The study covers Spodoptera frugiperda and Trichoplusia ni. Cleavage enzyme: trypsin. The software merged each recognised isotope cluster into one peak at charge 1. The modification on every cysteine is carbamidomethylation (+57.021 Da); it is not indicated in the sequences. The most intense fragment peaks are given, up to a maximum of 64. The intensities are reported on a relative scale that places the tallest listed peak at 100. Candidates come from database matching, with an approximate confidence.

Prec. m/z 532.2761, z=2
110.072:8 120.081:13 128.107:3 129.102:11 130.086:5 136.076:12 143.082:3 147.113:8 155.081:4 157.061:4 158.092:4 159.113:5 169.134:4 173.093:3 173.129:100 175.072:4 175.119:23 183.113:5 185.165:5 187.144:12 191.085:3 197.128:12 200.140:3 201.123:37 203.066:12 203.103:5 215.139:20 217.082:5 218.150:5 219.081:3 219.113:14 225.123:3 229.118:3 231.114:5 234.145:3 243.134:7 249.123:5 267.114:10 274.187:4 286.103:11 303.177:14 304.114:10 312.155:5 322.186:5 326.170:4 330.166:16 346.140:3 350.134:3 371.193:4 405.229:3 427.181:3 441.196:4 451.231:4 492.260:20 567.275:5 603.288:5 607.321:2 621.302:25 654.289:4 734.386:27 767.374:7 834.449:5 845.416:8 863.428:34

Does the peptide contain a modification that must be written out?
No, there is none to report.

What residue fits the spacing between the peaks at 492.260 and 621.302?
Taking the difference yields 129.042, in agreement with glutamate (E), residue mass 129.043.

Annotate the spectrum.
{"158.092": "y1-NH3", "173.129": "a2", "175.119": "y1", "183.113": "b2-H2O", "191.085": "internal-SM-CO", "201.123": "b2", "215.139": "internal-LE-CO", "217.082": "internal-ES", "219.081": "internal-SM", "225.123": "internal-LE-H2O", "243.134": "internal-LE", "274.187": "y2", "312.155": "b3-H2O", "330.166": "b3", "405.229": "y3", "492.260": "y4", "603.288": "y5-H2O", "621.302": "y5", "734.386": "y6", "845.416": "y7-H2O", "863.428": "y7"}

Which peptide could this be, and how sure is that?
SLEIESMVR
Reliability: 99%
Other candidates: none

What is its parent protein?
Dolichyl-diphosphooligosaccharide-protein glycosyltransferase subunit TMEM258 (LOC118270013, A0A9R0EL45, Spodoptera frugiperda), residues 2 to 10.